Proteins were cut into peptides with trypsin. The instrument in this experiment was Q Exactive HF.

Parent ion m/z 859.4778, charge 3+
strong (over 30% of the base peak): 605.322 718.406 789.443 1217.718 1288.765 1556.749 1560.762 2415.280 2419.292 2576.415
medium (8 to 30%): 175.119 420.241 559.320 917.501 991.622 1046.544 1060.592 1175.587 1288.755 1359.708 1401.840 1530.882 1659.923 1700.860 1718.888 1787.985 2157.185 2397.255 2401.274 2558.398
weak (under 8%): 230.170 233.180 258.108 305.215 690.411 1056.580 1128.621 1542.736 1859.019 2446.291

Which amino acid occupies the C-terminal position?
Arginine, symbol R.

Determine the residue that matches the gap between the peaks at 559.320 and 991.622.
They sit 432.302 apart, and that matches lysine (K) with a TMTpro tag (residue mass 432.302).

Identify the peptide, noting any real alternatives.
- (tmtpro)-DGQIAQEEIAPEK(tmtpro)PSVTR, confident

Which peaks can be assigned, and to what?
1217.72 = y8; 2576.42 = parent; 789.44 = b5; 718.41 = b4; 605.32 = b3; 1175.59 = b8; 1401.84 = y10; 1046.54 = b7; 559.32 = y5; 1530.88 = y11; 991.62 = y6; 917.50 = b6; 1288.76 = y9; 1659.92 = y12; 1359.71 = b10; 2157.19 = y17; 420.24 = b1; 175.12 = y1; 1787.99 = y13; 1859.02 = y14; 305.22 = whole tag; 690.41 = a4; 258.11 = internal-QE

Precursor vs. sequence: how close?
m/z (calc) = 859.4774; error = +0.5 ppm.

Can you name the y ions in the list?
y1, y5, y6, y8, y9, y10, y11, y12, y13, y14 and y17.

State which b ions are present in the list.
b1, b3, b4, b5, b6, b7, b8 and b10.